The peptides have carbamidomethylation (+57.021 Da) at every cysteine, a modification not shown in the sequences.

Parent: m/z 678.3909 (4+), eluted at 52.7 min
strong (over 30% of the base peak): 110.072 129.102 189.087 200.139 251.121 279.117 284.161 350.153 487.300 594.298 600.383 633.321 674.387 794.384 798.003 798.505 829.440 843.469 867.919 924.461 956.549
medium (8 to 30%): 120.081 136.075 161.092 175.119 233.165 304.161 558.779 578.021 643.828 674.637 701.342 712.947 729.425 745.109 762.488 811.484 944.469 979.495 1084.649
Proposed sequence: MFAKGTEITHAVVIKKLNEILQAR
Chance of being right: 99%
Modifications: none | Molecular formula: C122H208N34O33S | Error: -0.7 ppm | Matched intensity: 54% | Neutral mass: 2709.534 Da | Residues whose order the peaks leave open: M1-F2, G5-T9, V13-K15, L21-A23
Labelled peaks:
  110.072 imm(H)
  120.081 imm(F)
  175.119 y1
  200.139 int. AK
  251.121 a2
  279.117 b2
  350.153 b3
  487.300 y4
  558.779 b10^2
  578.021 y15^3
  594.298 b11^2
  600.383 y5
  643.828 b12^2
  712.947 y12^2
  729.425 y6
  745.109 y20^3
  762.488 y13^2
  798.003 y14^2
  798.505 y14^2 isotope
  811.484 y22^3
  843.469 y7
  956.549 y8
  979.495 b9
  1084.649 y9

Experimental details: Material from Homo sapiens was analysed. Digested with trypsin. Which fragmentation method? HCD.